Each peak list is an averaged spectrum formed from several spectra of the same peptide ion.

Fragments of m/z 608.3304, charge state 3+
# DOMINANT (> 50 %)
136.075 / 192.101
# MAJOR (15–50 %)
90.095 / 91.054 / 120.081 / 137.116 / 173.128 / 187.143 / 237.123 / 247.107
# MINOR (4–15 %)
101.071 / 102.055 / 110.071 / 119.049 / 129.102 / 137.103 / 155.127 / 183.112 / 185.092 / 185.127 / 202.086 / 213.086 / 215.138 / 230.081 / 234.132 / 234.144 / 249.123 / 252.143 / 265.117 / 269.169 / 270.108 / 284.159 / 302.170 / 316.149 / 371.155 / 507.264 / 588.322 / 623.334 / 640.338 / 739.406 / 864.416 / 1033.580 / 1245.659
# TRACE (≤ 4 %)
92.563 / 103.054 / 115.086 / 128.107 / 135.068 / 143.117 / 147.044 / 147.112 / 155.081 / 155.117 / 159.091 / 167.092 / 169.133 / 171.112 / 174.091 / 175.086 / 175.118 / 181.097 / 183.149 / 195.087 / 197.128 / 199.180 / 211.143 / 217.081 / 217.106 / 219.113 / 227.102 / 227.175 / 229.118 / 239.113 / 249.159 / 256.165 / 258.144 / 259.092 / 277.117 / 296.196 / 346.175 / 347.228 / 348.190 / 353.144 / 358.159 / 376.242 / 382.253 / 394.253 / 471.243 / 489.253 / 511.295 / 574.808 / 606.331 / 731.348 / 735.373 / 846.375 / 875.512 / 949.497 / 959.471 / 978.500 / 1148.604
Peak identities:
155.127  y1
269.169  y2
382.253  y3
511.295  y4
640.338  y5
739.406  y6
875.512  y7
1033.580  y9
1148.604  y10
574.808  y10++
1245.659  y11
623.334  y11++
265.117  b2
137.116  y1-H2O
252.143  y2-NH3
247.107  b2-H2O
346.175  b3-H2O
237.123  a2
270.108  internal PDG
284.159  internal TVT-H2O
302.170  internal TVT
358.159  internal VEE
371.155  internal PDGT
394.253  internal GTK[Label:13C(6)15N(2)]V
471.243  internal VEEL
507.264  internal PDGTK[Label:13C(6)15N(2)]
606.331  internal PDGTK[Label:13C(6)15N(2)]V
102.055  imm(E)
136.075  imm(Y)
Candidate: YTVTLPDGTK[Label:13C(6)15N(2)]VEELNK[Label:13C(6)15N(2)]
Match probability: 99%
Mods: a heavy SILAC label on K10 and a heavy SILAC label on K16; Calculated monoisotopic mass: 1821.9695 Da; Protein match: Protein YdgH (ydgH, P76177); Location: 238-253; Stretches of unproven order: Y1-T2, V3-L5, G8-T9

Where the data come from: Sample source (organism): Escherichia coli. Peptide fragmentation: HCD.